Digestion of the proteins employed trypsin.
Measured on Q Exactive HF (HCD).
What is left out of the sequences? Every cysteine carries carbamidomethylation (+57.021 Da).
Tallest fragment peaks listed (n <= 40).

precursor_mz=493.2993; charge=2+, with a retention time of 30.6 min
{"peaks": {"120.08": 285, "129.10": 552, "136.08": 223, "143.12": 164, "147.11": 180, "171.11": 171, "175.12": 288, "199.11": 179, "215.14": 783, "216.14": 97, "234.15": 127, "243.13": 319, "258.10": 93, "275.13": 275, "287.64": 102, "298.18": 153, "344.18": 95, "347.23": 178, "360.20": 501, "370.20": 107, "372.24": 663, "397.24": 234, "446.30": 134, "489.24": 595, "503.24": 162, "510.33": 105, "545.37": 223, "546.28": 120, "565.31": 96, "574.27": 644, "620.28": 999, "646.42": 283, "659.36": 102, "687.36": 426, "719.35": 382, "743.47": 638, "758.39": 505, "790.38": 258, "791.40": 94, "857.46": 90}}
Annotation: 129.10 -> y1-H2O, 147.11 -> y1, 215.14 -> a2, 216.14 -> y2-H2O, 234.15 -> y2, 243.13 -> b2, 298.18 -> int(PTV), 347.23 -> y3, 372.24 -> y7++, 397.24 -> int(PTVV), 446.30 -> y4, 545.37 -> y5, 646.42 -> y6, 743.47 -> y7
Sequence: LEPTVVLSK
ID confidence: 99%
Modified residues: none
Calculated monoisotopic mass: 984.5855 Da
Matched intensity: 39%